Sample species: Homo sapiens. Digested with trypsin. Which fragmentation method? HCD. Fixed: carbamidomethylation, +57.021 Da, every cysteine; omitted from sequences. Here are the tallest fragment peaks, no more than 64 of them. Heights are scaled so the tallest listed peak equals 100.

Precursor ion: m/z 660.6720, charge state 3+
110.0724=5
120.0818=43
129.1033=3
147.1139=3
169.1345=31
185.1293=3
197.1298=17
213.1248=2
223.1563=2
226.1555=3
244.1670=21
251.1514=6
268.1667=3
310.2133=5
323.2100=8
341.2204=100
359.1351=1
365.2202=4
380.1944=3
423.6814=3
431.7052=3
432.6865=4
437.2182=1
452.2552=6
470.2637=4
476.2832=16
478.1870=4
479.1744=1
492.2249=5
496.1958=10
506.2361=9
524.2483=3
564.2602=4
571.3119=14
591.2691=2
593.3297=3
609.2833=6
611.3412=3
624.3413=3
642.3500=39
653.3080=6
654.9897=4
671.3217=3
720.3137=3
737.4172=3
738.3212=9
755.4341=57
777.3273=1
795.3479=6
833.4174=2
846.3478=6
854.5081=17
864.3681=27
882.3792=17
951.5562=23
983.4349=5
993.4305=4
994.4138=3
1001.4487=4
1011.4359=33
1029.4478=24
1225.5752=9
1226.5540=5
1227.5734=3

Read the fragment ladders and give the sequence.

Since the precursor at m/z 660.6720 has charge 3+, its neutral mass is 1978.994 Da.

y ladder, read from the C-terminal end, beginning with water plus a proton (19.018):
y1 147.1139: +128.0961 = K
y2 244.1670: +97.0531 = P
y3 341.2204: +97.0534 = P
y4 470.2637: +129.0433 = E
y5 571.3119: +101.0482 = T
y6 642.3500: +71.0381 = A
y7 755.4341: +113.0841 = L/I
y8 854.5081: +99.0740 = V
y9 951.5562: +97.0481 = P
Last y ion to MH+: 1028.45 = residues not identified by this step

b series, read from the N-terminus, beginning at a proton (1.007):
b ion 359.1351: +358.1278 = residues not identified by this step
b ion 496.1958: +137.0607 = H
b ion 609.2833: +113.0875 = L/I
b ion 738.3212: +129.0379 = E
b ion 795.3479: +57.0267 = G
b ion 882.3792: +87.0313 = S
b ion 1029.4478: +147.0686 = F
b ion 1225.5752: +196.1274 = a gap that fits P + V (order open)

So far the sequence reads [358.1278 Da]HLEGSFPVLATEPPK, with masses in place of the unread parts. Any L could be I.

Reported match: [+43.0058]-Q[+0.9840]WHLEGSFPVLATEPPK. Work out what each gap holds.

The gap of 358.1278 is [+43.0058]-Q[+0.9840]W, calculated 358.128.
Peptide mass: 1978.979 Da (calculated).

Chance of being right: 0.99
Fragment annotation:
| m/z | ion |
|---|---|
| 147.11 | y1 +K |
| 244.17 | y2 +P |
| 341.22 | y3 +P |
| 470.26 | y4 +E |
| 571.31 | y5 +T |
| 642.35 | y6 +A |
| 755.43 | y7 +L |
| 854.51 | y8 +V |
| 951.56 | y9 +P |
| 476.28 | y9(2+) |
| 593.33 | y11(2+) +SF |
| 359.14 | b2 +[+43.0058]-Q[+0.9840]W |
| 496.20 | b3 +H |
| 609.28 | b4 +L |
| 738.32 | b5 +E |
| 795.35 | b6 +G |
| 882.38 | b7 +S |
| 1029.45 | b8 +F |
| 1225.58 | b10 +PV |
| 129.10 | y1-H2O |
| 226.16 | y2-H2O |
| 323.21 | y3-H2O |
| 452.26 | y4-H2O |
| 624.34 | y6-H2O |
| 737.42 | y7-H2O |
| 478.19 | b3-H2O |
| 479.17 | b3-NH3 |
| 591.27 | b4-H2O |
| 720.31 | b5-H2O |
| 864.37 | b7-H2O |
| 432.69 | b7-H2O(2+) |
| 1011.44 | b8-H2O |
| 1001.45 | a8 |
| 654.99 | precursor-NH3(3+) |
| 169.13 | internal PV-CO |
| 185.13 | internal LA |
| 197.13 | internal PV |
| 223.16 | internal HL-CO |
| 251.15 | internal HL |
| 310.21 | internal PVL |
| 380.19 | internal HLE |
| 437.22 | internal HLEG |
| 611.34 | internal PVLATE |
| 110.07 | H immonium |
| 120.08 | F immonium |